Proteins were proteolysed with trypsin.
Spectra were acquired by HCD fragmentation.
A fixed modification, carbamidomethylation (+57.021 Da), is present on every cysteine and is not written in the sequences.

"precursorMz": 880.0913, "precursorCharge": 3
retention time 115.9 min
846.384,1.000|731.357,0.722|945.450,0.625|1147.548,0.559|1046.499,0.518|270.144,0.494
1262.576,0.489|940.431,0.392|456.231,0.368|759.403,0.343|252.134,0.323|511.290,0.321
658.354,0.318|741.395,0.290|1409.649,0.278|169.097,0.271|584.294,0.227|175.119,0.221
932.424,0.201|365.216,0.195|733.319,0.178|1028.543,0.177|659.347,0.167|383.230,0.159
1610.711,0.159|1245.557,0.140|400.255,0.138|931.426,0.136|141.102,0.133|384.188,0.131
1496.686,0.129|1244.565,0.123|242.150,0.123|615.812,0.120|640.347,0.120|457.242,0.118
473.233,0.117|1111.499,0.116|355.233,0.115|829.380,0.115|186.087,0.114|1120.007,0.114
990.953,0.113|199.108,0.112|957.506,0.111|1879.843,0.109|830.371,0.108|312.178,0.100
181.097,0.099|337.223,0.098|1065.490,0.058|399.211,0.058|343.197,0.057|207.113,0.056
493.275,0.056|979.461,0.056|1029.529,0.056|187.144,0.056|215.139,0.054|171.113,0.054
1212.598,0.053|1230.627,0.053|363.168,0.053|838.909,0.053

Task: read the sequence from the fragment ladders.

The neutral mass calculated from the precursor m/z 880.0913 and charge 3+ is 2637.252 Da.

Reading from the C-terminal end, the y series starts at water plus a proton (19.018):
y1 175.119: +156.101 = R
y2 312.178: +137.059 = H
y3 399.211: +87.033 = S
y4 456.231: +57.020 = G
y5 584.294: +128.063 = Q
y6 731.357: +147.063 = F
y7 846.384: +115.027 = D
y8 945.450: +99.066 = V
y9 1046.499: +101.049 = T
y10 1147.548: +101.049 = T
y11 1262.576: +115.028 = D
y12 1409.649: +147.073 = F
y13 1496.686: +87.037 = S
y14 1610.711: +114.025 = N
y? 1879.843: +269.132 = a gap (residues unknown)
Taking the last y ion from MH+ leaves 758.42 = a gap (residues unknown)

b series, read from the N-terminus, starting from a proton (1.007):
b2 169.097: +168.090 = perhaps A + P (order unknown)
b3 270.144: +101.047 = T
b4 383.230: +113.086 = L/I
b5 511.290: +128.060 = Q
b6 658.354: +147.064 = F
b7 759.403: +101.049 = T
b9 957.506: +198.103 = perhaps P + T (order unknown)
b10 1028.543: +71.037 = A

Sequence with mass gaps: [168.090 Da]TLQFT[198.103 Da]ANSFDTTVDFQGSHR. L is written for L/I.

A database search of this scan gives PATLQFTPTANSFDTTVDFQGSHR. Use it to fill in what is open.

PA accounts for the 168.090 gap (calc. 168.090).
PT accounts for the 198.103 gap (calc. 198.100).
The whole peptide comes to 2637.246 Da, against 2637.252 measured.

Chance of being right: 0.99
Peaks accounted for: 175.119 y1; 312.178 y2; 399.211 y3; 456.231 y4; 584.294 y5; 731.357 y6; 846.384 y7; 945.450 y8; 473.233 y8^2; 1046.499 y9; 1147.548 y10; 1262.576 y11; 1409.649 y12; 1496.686 y13; 1610.711 y14; 1879.843 y17; 940.431 y17^2; 990.953 y18^2; 169.097 b2; 270.144 b3; 383.230 b4; 511.290 b5; 658.354 b6; 759.403 b7; 957.506 b9; 1028.543 b10; 1244.565 y11-18; 1245.557 y11-17; 931.426 y17-18^2; 1120.007 y20-17^2; 252.134 b3-18; 365.216 b4-18; 493.275 b5-18; 640.347 b6-18; 741.395 b7-18; 1212.598 b12-17; 141.102 a2; 242.150 a3; 355.233 a4; 171.113 int(TP-28); 181.097 int(TP-18); 186.087 int(AN); 187.144 int(TL-28); 199.108 int(TP); 215.139 int(TL); 343.197 int(TLQ); 384.188 int(PTAN)